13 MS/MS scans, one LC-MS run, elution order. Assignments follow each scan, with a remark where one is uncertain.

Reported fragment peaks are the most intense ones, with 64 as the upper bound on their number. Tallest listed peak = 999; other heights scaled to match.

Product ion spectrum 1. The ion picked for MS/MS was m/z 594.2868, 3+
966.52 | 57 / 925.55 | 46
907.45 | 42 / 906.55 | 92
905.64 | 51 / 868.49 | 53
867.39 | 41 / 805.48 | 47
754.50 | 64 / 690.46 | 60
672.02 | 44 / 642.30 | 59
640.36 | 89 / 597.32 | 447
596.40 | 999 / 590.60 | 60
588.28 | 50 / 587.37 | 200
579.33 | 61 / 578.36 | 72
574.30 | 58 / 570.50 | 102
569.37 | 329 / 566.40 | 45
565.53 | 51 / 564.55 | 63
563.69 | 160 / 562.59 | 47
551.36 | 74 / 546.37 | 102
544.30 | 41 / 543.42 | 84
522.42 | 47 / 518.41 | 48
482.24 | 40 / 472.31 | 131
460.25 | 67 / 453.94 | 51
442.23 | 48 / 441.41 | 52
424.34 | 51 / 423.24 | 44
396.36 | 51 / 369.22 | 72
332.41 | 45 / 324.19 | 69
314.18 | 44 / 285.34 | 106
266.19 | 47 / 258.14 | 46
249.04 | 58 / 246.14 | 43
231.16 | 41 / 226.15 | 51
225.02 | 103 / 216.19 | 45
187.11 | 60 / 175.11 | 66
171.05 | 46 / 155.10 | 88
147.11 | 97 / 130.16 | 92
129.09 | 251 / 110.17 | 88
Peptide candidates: none found

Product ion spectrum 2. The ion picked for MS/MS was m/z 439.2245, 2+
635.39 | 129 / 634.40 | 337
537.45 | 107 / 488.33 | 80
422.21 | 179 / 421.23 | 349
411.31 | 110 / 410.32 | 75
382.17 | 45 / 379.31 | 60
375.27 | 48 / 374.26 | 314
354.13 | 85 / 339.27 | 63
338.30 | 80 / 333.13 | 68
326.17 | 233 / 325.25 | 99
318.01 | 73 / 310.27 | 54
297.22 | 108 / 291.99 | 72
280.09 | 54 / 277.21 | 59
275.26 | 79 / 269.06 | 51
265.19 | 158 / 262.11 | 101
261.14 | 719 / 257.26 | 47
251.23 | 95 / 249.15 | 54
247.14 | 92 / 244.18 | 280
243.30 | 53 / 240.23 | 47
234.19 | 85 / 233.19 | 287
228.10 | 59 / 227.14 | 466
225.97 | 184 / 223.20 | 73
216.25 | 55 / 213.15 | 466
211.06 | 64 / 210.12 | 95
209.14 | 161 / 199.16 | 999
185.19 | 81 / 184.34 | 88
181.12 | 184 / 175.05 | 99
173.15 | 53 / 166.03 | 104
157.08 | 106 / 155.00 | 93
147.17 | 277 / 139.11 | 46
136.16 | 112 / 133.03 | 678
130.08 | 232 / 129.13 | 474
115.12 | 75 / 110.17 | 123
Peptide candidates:
1. DQPYINK: strong
Precursor mass error: +0.4 ppm | From protein: Porin-like protein BU359 (BU359, P57440) | Location: 280-286
Ion assignments:
635.39 | 129 [y(5)+i] / 634.40 | 337 [y(5)]
537.45 | 107 [y(4)] / 488.33 | 80 [none]
422.21 | 179 [none] / 421.23 | 349 [none]
411.31 | 110 [none] / 410.32 | 75 [none]
382.17 | 45 [none] / 379.31 | 60 [none]
375.27 | 48 [y(3)+i] / 374.26 | 314 [y(3)]
354.13 | 85 [none] / 339.27 | 63 [none]
338.30 | 80 [none] / 333.13 | 68 [none]
326.17 | 233 [none] / 325.25 | 99 [none]
318.01 | 73 [none] / 310.27 | 54 [none]
297.22 | 108 [none] / 291.99 | 72 [none]
280.09 | 54 [none] / 277.21 | 59 [none]
275.26 | 79 [none] / 269.06 | 51 [none]
265.19 | 158 [none] / 262.11 | 101 [none]
261.14 | 719 [y(2)] / 257.26 | 47 [none]
251.23 | 95 [none] / 249.15 | 54 [none]
247.14 | 92 [none] / 244.18 | 280 [b(2)]
243.30 | 53 [none] / 240.23 | 47 [none]
234.19 | 85 [none] / 233.19 | 287 [none]
228.10 | 59 [none] / 227.14 | 466 [b(2)-NH3]
225.97 | 184 [none] / 223.20 | 73 [none]
216.25 | 55 [a(2)] / 213.15 | 466 [none]
211.06 | 64 [none] / 210.12 | 95 [none]
209.14 | 161 [none] / 199.16 | 999 [none]
185.19 | 81 [none] / 184.34 | 88 [none]
181.12 | 184 [none] / 175.05 | 99 [none]
173.15 | 53 [none] / 166.03 | 104 [none]
157.08 | 106 [none] / 155.00 | 93 [none]
147.17 | 277 [y(1)] / 139.11 | 46 [none]
136.16 | 112 [Imm-Y] / 133.03 | 678 [none]
130.08 | 232 [none] / 129.13 | 474 [y(1)-H2O]
115.12 | 75 [none] / 110.17 | 123 [none]

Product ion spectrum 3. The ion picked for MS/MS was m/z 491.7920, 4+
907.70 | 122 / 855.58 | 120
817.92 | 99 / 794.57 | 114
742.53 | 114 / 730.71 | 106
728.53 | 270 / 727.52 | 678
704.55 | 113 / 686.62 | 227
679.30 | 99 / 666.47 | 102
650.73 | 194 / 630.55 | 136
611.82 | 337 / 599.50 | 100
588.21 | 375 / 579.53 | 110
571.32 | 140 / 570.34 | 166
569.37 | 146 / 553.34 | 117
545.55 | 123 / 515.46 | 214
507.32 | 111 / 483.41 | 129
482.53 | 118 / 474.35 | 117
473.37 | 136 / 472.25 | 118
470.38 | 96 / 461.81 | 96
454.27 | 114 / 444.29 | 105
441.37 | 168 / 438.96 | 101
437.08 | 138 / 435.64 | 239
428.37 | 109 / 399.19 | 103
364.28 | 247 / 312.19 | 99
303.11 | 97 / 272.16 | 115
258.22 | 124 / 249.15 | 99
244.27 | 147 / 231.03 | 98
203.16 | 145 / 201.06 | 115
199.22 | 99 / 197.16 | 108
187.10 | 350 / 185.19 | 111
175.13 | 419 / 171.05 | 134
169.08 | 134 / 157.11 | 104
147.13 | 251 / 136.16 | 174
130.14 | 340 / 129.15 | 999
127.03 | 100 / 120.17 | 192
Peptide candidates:
1. MAQGERPLIIKPDVIKR: very strong
Precursor mass error: -0.6 ppm | From protein: ATP-dependent RNA helicase DeaD (deaD, P57453) | Location: 427-443
Ion assignments:
907.70 | 122 [none] / 855.58 | 120 [y(7)]
817.92 | 99 [none] / 794.57 | 114 [none]
742.53 | 114 [none] / 730.71 | 106 [none]
728.53 | 270 [y(6)+i] / 727.52 | 678 [y(6)]
704.55 | 113 [none] / 686.62 | 227 [none]
679.30 | 99 [none] / 666.47 | 102 [none]
650.73 | 194 [none] / 630.55 | 136 [y(5)]
611.82 | 337 [y(16)(3+)] / 599.50 | 100 [none]
588.21 | 375 [y(15)(3+)] / 579.53 | 110 [none]
571.32 | 140 [none] / 570.34 | 166 [none]
569.37 | 146 [none] / 553.34 | 117 [none]
545.55 | 123 [none] / 515.46 | 214 [y(4)]
507.32 | 111 [none] / 483.41 | 129 [none]
482.53 | 118 [none] / 474.35 | 117 [none]
473.37 | 136 [none] / 472.25 | 118 [none]
470.38 | 96 [none] / 461.81 | 96 [none]
454.27 | 114 [none] / 444.29 | 105 [none]
441.37 | 168 [none] / 438.96 | 101 [none]
437.08 | 138 [none] / 435.64 | 239 [none]
428.37 | 109 [y(7)(2+)] / 399.19 | 103 [none]
364.28 | 247 [none] / 312.19 | 99 [none]
303.11 | 97 [none] / 272.16 | 115 [none]
258.22 | 124 [none] / 249.15 | 99 [none]
244.27 | 147 [none] / 231.03 | 98 [none]
203.16 | 145 [b(2)] / 201.06 | 115 [none]
199.22 | 99 [none] / 197.16 | 108 [none]
187.10 | 350 [none] / 185.19 | 111 [b(2)-H2O]
175.13 | 419 [y(1) or a(2)] / 171.05 | 134 [none]
169.08 | 134 [none] / 157.11 | 104 [none]
147.13 | 251 [none] / 136.16 | 174 [none]
130.14 | 340 [none] / 129.15 | 999 [none]
127.03 | 100 [none] / 120.17 | 192 [none]

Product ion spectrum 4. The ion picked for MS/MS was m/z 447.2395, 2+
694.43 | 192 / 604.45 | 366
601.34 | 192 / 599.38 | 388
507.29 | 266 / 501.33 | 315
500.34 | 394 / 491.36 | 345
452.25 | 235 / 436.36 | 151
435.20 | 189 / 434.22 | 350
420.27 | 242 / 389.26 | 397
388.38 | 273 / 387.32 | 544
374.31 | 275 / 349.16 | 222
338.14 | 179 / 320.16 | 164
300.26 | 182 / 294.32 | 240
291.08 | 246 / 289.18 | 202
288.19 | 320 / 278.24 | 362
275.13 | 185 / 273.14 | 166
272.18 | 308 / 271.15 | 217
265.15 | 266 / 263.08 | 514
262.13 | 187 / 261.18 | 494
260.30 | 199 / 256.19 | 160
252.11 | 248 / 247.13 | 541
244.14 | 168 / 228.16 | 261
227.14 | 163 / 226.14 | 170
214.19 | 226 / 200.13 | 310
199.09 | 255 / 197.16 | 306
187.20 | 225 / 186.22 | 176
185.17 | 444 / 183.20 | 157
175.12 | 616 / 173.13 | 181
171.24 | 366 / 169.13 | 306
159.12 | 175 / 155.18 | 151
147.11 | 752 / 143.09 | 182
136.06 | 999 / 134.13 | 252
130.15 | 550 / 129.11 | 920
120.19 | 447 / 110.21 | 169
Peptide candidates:
1. EYNILNK: strong
Precursor mass error: -1.1 ppm | From protein: Threonine--tRNA ligase (thrS, P57225) | Location: 131-137
Ion assignments:
694.43 | 192 [none] / 604.45 | 366 [none]
601.34 | 192 [y(5)] / 599.38 | 388 [none]
507.29 | 266 [none] / 501.33 | 315 [none]
500.34 | 394 [none] / 491.36 | 345 [none]
452.25 | 235 [none] / 436.36 | 151 [none]
435.20 | 189 [none] / 434.22 | 350 [none]
420.27 | 242 [none] / 389.26 | 397 [none]
388.38 | 273 [none] / 387.32 | 544 [none]
374.31 | 275 [y(3)] / 349.16 | 222 [none]
338.14 | 179 [none] / 320.16 | 164 [none]
300.26 | 182 [none] / 294.32 | 240 [none]
291.08 | 246 [none] / 289.18 | 202 [none]
288.19 | 320 [none] / 278.24 | 362 [none]
275.13 | 185 [b(2)-H2O] / 273.14 | 166 [none]
272.18 | 308 [none] / 271.15 | 217 [none]
265.15 | 266 [a(2)] / 263.08 | 514 [none]
262.13 | 187 [none] / 261.18 | 494 [y(2)]
260.30 | 199 [none] / 256.19 | 160 [none]
252.11 | 248 [none] / 247.13 | 541 [none]
244.14 | 168 [y(2)-NH3 or y(4)(2+)] / 228.16 | 261 [none]
227.14 | 163 [none] / 226.14 | 170 [none]
214.19 | 226 [none] / 200.13 | 310 [none]
199.09 | 255 [none] / 197.16 | 306 [none]
187.20 | 225 [none] / 186.22 | 176 [none]
185.17 | 444 [none] / 183.20 | 157 [none]
175.12 | 616 [none] / 173.13 | 181 [none]
171.24 | 366 [none] / 169.13 | 306 [none]
159.12 | 175 [none] / 155.18 | 151 [none]
147.11 | 752 [y(1)] / 143.09 | 182 [none]
136.06 | 999 [Imm-Y] / 134.13 | 252 [none]
130.15 | 550 [none] / 129.11 | 920 [y(1)-H2O]
120.19 | 447 [none] / 110.21 | 169 [none]

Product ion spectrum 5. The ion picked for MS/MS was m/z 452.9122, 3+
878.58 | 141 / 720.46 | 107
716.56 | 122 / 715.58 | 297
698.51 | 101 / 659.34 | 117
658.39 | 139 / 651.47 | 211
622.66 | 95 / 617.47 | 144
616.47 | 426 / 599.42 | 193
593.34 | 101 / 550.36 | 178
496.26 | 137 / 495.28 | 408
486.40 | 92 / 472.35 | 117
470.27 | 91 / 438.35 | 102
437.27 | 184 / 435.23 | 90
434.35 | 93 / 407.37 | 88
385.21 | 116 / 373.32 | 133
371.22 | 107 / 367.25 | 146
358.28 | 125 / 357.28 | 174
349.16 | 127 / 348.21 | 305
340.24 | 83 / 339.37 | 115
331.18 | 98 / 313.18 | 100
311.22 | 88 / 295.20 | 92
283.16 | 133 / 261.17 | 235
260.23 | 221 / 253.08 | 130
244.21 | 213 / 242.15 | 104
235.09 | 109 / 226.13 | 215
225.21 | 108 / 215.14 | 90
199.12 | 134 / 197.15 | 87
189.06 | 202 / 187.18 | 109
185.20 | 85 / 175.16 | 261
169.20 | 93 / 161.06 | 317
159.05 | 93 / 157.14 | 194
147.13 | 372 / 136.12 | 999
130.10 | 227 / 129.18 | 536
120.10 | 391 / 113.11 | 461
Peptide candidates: no reliable match

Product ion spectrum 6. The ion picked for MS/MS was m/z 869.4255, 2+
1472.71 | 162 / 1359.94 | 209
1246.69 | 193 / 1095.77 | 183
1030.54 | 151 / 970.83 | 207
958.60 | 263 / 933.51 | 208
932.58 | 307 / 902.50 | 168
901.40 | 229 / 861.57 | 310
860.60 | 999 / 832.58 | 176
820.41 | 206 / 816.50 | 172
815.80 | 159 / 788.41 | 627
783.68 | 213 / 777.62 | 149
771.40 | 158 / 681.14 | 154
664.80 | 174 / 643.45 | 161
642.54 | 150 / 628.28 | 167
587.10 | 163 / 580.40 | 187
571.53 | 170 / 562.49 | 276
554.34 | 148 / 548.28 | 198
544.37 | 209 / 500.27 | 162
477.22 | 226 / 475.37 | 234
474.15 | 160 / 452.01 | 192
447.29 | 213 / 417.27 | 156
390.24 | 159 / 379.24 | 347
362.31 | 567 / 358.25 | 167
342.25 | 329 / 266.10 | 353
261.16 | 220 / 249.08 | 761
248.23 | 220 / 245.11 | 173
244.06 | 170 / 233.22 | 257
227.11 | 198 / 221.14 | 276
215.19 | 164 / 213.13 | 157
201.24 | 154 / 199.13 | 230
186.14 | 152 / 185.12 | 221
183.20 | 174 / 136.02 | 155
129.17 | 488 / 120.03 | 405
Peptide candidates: unidentified

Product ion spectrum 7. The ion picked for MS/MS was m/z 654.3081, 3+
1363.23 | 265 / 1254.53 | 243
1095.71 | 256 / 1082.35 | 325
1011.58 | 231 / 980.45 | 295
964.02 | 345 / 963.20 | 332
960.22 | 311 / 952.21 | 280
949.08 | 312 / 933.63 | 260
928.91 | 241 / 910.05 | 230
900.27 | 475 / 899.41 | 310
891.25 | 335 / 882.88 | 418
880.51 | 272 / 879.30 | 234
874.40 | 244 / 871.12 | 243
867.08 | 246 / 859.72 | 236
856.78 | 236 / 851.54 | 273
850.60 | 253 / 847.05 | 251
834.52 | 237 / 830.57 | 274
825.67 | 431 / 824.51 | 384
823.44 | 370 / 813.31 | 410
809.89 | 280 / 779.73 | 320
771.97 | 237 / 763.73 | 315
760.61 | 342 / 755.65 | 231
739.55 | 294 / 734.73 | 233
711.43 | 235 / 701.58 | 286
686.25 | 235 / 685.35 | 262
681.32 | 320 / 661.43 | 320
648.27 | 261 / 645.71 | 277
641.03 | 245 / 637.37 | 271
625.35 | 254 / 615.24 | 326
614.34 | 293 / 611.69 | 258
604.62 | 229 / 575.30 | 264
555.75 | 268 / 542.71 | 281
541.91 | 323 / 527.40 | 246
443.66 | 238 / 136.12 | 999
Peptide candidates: unidentified

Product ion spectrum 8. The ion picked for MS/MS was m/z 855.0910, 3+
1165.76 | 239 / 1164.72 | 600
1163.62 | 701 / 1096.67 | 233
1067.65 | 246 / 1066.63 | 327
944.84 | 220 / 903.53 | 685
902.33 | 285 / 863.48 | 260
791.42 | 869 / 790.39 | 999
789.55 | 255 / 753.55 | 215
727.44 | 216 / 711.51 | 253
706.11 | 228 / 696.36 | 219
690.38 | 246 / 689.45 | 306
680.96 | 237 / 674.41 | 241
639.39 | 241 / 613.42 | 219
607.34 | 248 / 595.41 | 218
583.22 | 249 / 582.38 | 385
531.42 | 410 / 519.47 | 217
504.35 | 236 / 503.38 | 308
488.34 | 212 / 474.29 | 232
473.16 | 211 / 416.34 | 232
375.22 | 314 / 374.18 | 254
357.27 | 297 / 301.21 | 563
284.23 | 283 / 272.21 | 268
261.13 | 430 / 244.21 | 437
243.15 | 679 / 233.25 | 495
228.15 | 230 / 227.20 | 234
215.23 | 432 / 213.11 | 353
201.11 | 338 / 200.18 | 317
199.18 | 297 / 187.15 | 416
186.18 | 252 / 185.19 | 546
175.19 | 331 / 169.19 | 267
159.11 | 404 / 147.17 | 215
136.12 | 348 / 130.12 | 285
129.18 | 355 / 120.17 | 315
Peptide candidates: not identified

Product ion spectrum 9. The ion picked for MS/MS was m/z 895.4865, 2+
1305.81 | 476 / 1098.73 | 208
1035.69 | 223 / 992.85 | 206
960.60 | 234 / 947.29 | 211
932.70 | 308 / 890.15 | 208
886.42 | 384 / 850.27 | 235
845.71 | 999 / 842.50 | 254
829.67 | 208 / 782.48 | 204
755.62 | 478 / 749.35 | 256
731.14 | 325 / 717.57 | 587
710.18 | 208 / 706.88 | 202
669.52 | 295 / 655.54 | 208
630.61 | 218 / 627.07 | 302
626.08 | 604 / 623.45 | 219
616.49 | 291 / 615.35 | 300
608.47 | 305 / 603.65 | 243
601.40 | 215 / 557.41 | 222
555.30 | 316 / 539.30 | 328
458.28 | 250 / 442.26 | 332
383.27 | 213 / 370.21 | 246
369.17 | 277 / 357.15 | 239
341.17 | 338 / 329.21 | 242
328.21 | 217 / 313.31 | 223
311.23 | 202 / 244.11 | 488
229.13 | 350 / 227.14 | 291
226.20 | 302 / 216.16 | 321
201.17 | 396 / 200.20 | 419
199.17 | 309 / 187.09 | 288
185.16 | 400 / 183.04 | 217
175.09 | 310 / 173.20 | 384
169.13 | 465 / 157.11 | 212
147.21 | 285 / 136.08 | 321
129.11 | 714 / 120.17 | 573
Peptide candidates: not identified

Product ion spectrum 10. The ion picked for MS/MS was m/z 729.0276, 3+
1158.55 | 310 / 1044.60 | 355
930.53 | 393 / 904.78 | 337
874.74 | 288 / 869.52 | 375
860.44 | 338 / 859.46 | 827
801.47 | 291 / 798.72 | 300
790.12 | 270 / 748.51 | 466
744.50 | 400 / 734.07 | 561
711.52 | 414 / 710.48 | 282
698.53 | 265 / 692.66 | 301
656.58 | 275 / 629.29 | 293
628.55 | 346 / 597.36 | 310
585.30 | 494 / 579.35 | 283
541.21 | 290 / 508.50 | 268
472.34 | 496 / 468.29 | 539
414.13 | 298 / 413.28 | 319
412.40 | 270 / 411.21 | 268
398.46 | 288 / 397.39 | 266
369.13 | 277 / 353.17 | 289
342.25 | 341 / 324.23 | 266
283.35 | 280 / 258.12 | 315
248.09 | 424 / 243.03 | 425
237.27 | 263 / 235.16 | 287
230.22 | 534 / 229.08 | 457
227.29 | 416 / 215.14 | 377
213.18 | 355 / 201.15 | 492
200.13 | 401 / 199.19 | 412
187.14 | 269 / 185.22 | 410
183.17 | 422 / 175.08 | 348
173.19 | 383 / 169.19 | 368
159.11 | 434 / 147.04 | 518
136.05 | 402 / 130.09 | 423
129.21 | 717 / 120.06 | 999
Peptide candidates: none found

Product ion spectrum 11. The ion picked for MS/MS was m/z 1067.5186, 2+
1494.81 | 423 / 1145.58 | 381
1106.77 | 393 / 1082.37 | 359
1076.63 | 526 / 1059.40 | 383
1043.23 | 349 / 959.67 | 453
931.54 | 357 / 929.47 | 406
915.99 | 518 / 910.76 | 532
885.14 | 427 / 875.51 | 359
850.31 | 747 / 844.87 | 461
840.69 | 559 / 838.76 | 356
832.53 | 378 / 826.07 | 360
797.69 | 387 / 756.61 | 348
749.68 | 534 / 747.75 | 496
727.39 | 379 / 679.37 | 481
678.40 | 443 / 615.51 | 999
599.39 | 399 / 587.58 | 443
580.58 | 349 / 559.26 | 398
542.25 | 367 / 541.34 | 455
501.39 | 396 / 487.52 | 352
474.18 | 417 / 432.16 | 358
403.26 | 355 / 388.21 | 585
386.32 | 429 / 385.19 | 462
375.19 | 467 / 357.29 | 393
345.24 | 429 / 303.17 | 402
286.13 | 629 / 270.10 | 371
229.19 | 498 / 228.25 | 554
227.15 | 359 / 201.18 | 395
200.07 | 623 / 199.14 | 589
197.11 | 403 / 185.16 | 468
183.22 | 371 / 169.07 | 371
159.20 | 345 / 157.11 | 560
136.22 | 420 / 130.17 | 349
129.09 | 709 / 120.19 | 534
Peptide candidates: unassigned

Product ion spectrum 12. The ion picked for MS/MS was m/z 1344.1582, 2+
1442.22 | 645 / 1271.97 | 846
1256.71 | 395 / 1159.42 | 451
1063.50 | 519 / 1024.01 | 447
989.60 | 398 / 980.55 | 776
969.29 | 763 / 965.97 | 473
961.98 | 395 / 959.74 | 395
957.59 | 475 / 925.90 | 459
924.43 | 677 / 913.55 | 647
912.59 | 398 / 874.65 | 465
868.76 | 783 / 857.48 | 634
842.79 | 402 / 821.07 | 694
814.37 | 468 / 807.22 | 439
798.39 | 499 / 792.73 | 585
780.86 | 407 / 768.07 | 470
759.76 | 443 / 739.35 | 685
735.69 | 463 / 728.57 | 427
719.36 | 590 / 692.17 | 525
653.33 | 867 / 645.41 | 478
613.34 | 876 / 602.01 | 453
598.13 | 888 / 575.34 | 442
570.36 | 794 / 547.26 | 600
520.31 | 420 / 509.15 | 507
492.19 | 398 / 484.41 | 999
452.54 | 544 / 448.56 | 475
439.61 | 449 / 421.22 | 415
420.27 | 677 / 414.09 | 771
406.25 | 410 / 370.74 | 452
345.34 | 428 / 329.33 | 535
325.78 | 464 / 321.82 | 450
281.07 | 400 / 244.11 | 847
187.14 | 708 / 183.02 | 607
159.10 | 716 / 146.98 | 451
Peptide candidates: none found

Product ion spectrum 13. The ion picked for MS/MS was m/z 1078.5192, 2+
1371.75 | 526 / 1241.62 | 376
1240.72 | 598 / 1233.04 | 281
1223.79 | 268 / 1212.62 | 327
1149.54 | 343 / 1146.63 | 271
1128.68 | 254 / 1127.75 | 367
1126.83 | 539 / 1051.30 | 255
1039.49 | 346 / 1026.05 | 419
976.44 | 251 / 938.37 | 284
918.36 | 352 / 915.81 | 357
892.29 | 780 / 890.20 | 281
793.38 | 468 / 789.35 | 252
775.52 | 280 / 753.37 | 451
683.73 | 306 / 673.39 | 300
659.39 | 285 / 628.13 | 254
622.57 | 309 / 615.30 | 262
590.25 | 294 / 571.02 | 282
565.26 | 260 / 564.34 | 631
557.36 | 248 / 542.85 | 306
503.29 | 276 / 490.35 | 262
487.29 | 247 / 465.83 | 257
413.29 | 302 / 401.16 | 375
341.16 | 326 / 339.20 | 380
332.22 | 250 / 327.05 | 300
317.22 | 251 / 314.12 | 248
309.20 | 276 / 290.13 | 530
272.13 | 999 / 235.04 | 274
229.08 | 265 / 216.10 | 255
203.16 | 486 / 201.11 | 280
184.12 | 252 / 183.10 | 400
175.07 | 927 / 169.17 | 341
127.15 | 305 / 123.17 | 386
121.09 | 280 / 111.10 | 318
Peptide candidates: unassigned

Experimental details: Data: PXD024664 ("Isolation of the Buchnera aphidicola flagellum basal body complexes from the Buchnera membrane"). Biological source: Buchnera aphidicola str. APS (Acyrthosiphon pisum). Conditions of this sample: strain: APS (symbiont of Acyrthosiphon pisum); material: Buchnera cells isolated from pea aphids; host: Acyrthosiphon pisum line LSR1, 4th instar. Protein digestion was performed with trypsin. MS instrument: Orbitrap Fusion. MS2 resolution: low (0.5 m/z tolerance).